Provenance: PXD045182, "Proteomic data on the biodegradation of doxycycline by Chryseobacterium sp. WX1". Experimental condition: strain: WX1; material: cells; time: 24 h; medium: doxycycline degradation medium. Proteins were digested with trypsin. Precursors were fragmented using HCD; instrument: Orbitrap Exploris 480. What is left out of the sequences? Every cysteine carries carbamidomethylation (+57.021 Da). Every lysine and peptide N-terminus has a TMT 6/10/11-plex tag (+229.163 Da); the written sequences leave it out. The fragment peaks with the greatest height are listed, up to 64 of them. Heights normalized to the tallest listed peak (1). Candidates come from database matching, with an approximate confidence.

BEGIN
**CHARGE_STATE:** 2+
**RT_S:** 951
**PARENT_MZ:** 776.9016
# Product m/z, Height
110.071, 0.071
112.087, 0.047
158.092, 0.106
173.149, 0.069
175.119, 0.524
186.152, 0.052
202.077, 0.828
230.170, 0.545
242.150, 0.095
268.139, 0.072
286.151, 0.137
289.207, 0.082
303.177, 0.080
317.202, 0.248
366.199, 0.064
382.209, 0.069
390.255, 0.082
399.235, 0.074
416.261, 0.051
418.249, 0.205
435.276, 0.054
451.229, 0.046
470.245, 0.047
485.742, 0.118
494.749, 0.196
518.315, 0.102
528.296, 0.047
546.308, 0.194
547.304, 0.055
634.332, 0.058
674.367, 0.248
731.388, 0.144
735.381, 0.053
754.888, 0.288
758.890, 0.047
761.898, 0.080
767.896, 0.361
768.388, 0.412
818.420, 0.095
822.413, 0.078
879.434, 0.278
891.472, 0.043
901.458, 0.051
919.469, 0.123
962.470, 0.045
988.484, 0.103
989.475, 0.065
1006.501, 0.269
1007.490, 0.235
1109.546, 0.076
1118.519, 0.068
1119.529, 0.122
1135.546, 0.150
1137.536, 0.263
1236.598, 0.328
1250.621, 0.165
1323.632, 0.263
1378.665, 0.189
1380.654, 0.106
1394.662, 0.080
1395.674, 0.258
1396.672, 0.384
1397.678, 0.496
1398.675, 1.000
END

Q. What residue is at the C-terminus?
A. R, arginine.

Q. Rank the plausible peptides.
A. STQQGSTSMLQR (near certain, 99%)

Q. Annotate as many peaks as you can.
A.
immonium R-NH3: 112.087
y1-NH3: 158.092
y1: 175.119
intact tag: 230.170
internal LQ: 242.150
y2-NH3: 286.151
a1: 289.207
y2: 303.177
b1: 317.202
a2: 390.255
y3-NH3: 399.235
y3: 416.261
b2: 418.249
a3: 518.315
b3-H2O: 528.296
b3: 546.308
y4: 547.304
y5: 634.332
b4: 674.367
b5: 731.388
y6: 735.381
precursor-H2O²⁺: 767.896
precursor-NH3²⁺: 768.388
b6: 818.420
y7: 822.413
y8: 879.434
a7: 891.472
b7-H2O: 901.458
b7: 919.469
b8-H2O: 988.484
b8-NH3: 989.475
b8: 1006.501
y9: 1007.490
a9: 1109.546
y10-NH3: 1118.519
b9-H2O: 1119.529
y10: 1135.546
b9: 1137.536
y11: 1236.598
b10: 1250.621

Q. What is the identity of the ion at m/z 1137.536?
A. m/z 1137.536 is b9: the first 9 residues (STQQGSTSM), charge 1+.

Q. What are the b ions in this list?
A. b1, b2, b3, b4, b5, b6, b7, b8, b9 and b10.

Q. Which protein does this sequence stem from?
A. DNA translocase FtsK (EU348_22085, A0A411DTH7, Chryseobacterium indologenes), residues 798 to 809; number of other genes with the same peptide: 5.

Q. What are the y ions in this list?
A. y1, y2, y3, y4, y5, y6, y7, y8, y9, y10 and y11.